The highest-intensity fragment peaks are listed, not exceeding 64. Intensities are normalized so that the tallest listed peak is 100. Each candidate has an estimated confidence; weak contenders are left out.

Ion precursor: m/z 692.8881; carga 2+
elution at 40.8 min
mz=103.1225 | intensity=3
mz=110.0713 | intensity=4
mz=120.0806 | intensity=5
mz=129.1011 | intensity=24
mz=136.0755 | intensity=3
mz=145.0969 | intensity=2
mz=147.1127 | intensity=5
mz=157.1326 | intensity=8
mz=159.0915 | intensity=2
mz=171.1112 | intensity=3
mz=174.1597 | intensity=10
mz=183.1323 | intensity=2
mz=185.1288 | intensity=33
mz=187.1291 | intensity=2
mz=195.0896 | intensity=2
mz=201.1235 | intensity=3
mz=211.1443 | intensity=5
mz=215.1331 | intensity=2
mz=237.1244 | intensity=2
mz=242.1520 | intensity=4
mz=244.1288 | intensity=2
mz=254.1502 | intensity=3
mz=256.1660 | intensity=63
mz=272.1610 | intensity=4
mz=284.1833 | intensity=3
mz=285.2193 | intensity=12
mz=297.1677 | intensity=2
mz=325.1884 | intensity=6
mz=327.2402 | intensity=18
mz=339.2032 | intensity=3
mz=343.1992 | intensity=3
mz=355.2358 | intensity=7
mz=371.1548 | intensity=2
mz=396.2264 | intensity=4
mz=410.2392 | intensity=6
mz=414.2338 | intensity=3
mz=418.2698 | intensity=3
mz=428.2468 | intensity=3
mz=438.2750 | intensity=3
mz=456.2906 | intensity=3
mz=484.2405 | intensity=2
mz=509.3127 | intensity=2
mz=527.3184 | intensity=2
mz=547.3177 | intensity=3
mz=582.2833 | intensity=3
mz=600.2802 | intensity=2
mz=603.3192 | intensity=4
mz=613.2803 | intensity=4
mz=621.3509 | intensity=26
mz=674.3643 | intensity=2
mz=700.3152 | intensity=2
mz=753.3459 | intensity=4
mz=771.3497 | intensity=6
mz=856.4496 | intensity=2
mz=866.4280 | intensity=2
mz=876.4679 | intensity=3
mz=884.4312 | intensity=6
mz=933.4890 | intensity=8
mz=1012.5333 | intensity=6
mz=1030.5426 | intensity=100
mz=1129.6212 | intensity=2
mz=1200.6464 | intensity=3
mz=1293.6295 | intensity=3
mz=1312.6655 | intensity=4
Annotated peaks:
- 147.11: y1
- 418.27: y4
- 547.32: y5
- 876.47: y8
- 933.49: y9
- 1030.54: y10
- 1129.62: y11
- 1200.65: y12
- 185.13: b2
- 256.17: b3
- 355.24: b4
- 509.31: b6
- 129.10: y1-H2O
- 1012.53: y10-H2O
- 157.13: a2
- 327.24: a4
- 171.11: internal-AV
- 242.15: internal-AAV
- 254.15: internal-VPG
- 272.16: internal-SAL
- 325.19: internal-AVPG
- 339.20: internal-AAVP
- 371.15: internal-PGSE
- 484.24: internal-PGSEL
- 613.28: internal-PGSELE
Assignment: LAAVPGSELESALK, probability 99%
Modifications: none; Elemental formula: C61H105N15O21; Theoretical neutral mass: 1383.7609 Da; Mass error: +0.5 ppm; Intensity explained: 67%; Bond coverage: 8 of 13; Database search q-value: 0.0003; Observed mass: 1383.762 Da

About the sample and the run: Peptides were generated by digestion with trypsin.